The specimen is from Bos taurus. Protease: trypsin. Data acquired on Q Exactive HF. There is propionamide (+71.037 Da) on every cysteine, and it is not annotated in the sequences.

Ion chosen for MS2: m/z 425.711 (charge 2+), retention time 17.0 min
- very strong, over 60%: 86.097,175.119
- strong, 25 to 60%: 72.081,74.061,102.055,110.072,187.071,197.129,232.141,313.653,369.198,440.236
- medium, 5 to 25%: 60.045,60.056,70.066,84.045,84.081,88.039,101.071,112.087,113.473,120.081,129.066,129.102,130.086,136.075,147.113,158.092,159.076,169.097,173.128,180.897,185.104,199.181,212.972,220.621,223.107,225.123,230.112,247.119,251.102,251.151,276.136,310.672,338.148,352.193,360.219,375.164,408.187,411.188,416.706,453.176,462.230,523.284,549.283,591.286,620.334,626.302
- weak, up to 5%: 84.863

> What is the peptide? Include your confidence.
1. (pyro)-QLGEAHGR (confident, 99%)

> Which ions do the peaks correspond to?
175.119 = y1, 232.141 = y2, 369.198 = y3, 440.236 = y4, 220.621 = y4++, 626.302 = y6, 313.653 = y6++, 225.123 = b2, 411.188 = b4, 158.092 = y1-NH3, 276.136 = y5-H2O++, 84.045 = a1, 197.129 = a2, 416.706 = precursor-H2O++, 159.076 = internal-GE-CO, 187.071 = internal-GE, 86.097 = Imm-L/I, 101.071 = Imm-Q, 102.055 = Imm-E, 110.072 = Imm-H, 112.087 = Imm-R-NH3

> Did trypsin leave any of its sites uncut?
Count: 0.